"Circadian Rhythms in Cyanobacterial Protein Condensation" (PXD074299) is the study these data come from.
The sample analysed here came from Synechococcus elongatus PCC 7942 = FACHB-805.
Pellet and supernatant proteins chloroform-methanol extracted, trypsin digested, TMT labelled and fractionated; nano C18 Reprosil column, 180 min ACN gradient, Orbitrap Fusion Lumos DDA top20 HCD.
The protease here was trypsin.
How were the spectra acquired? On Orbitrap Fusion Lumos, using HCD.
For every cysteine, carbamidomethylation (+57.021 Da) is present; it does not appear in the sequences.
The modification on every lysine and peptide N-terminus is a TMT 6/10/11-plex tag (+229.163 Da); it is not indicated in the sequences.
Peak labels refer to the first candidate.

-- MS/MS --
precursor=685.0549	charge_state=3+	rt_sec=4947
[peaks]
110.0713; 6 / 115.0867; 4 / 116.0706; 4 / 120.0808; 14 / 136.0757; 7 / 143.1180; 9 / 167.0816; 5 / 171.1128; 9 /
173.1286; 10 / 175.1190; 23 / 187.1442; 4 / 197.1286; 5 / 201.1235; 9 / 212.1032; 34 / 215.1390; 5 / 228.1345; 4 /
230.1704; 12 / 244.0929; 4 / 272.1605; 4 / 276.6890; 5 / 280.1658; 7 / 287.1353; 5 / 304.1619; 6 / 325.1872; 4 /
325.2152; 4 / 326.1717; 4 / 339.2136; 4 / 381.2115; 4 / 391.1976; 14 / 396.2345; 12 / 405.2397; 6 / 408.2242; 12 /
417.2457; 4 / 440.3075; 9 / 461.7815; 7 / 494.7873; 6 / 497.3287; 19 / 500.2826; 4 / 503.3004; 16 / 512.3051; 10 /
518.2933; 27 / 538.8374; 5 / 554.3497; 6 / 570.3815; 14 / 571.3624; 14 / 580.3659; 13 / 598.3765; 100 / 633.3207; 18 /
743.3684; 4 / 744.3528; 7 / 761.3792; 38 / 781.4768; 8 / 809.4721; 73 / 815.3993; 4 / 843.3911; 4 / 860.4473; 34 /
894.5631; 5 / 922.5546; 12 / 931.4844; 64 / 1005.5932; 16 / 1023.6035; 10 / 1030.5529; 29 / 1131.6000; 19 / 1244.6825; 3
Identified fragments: y1 +R = 175.1190 | y2 +E = 304.1619 | y3 +I = 417.2457 | y4 +T = 518.2933 | y5 +D = 633.3207 | y6 +Q = 761.3792 | y7 +V = 860.4473 | y8 +A = 931.4844 | y9 +V = 1030.5529 | y10 +T = 1131.6000 | y11 +L = 1244.6825 | b2 +PL = 440.3075 | b3 +G = 497.3287 | b4 +T = 598.3765 | b6 +PN = 809.4721 | b7 +L = 922.5546 | b8 +T = 1023.6035 | y2-NH3 = 287.1353 | y4-H2O = 500.2826 | y6-H2O = 743.3684 | y6-NH3 = 744.3528 | b4-H2O = 580.3659 | b8-H2O = 1005.5932 | a4 = 570.3815 | a6 = 781.4768 | a7 = 894.5631 | internal-LG-CO = 143.1180 | internal-LG = 171.1128 | internal-TV-CO = 173.1286 | internal-LT-CO = 187.1442 | internal-LT-H2O = 197.1286 | internal-TV = 201.1235 | internal-PN = 212.1032 | internal-LT = 215.1390 | internal-NL = 228.1345 | internal-QD = 244.0929 | internal-LGT = 272.1605 | internal-PNL = 325.1872 | cleaved tag = 230.1704
Likeliest peptide: PLGTPNLTVAVQDTIER
Estimated confidence: 99%
Mods: only the fixed ones
Elemental formula: C87[13C]4H154N23[15N]O29
Theoretical neutral mass: 2052.1418 Da
Precursor error: +0.5 ppm
Observed mass: 2052.143 Da